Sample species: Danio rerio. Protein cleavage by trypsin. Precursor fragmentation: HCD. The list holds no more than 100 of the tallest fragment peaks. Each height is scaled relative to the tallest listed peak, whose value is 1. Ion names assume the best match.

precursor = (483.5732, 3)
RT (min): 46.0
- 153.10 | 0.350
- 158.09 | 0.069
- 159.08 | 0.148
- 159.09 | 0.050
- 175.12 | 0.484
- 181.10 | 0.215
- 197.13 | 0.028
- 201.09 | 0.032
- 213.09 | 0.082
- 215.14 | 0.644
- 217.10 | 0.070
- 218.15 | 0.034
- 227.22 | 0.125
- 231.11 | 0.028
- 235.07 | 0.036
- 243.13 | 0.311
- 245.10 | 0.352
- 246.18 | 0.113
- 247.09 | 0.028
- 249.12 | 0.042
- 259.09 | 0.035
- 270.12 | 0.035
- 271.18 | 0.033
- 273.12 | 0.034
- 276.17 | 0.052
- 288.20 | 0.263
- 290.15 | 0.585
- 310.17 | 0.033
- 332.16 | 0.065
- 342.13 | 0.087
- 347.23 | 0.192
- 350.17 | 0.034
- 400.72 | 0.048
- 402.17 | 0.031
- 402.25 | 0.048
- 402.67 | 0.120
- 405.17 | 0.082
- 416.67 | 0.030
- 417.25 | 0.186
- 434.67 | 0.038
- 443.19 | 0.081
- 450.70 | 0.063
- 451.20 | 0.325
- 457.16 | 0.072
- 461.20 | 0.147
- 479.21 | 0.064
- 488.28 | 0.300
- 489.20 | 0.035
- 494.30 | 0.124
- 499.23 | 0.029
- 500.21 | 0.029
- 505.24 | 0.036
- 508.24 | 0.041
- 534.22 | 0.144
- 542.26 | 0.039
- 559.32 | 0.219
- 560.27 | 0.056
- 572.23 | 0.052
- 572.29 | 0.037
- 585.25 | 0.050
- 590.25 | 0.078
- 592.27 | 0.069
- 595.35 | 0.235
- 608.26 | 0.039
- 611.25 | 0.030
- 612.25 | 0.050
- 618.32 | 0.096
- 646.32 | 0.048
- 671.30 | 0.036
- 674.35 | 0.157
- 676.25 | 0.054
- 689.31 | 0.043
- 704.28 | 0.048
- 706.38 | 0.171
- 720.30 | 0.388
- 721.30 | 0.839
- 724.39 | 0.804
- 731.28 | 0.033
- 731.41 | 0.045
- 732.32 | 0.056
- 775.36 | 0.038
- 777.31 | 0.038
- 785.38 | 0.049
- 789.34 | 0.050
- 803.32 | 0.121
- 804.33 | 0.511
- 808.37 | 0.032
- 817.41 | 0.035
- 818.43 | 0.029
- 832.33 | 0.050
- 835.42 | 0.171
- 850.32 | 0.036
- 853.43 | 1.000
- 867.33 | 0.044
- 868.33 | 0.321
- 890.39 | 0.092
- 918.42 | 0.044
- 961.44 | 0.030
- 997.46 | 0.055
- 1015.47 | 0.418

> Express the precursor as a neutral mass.
1447.698 Da, where the mass equals 3 times (m/z − 1.00728).

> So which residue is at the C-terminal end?
It is arginine (R).

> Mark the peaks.
y1 (175.12), y2 (288.20), y3 (417.25), y4 (488.28), y5 (559.32), y6 (674.35), y8 (918.42), y9 (1015.47), y9(2+) (508.24), y10(2+) (572.29), b2 (159.08), b6 (646.32), b7 (775.36), b8 (890.39), y1-NH3 (158.09), y2-NH3 (271.18), y7-H2O (785.38), y8-NH3(2+) (451.20), y9-H2O (997.46), y9-H2O(2+) (499.23), a6 (618.32), internal PDE (342.13), internal PDED (457.16)

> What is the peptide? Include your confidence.
TGFKPDEDAAELR, probability 0.99

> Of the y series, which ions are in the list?
y1, y2, y3, y4, y5, y6, y8, y9 and y10.

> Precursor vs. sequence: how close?
We calculate m/z 483.5721, so the error is +2.4 ppm.

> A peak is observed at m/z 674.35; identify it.
The peak at m/z 674.35 is y6: the last 6 residues (DAAELR), charge 1+.

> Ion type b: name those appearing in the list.
b2, b6, b7 and b8.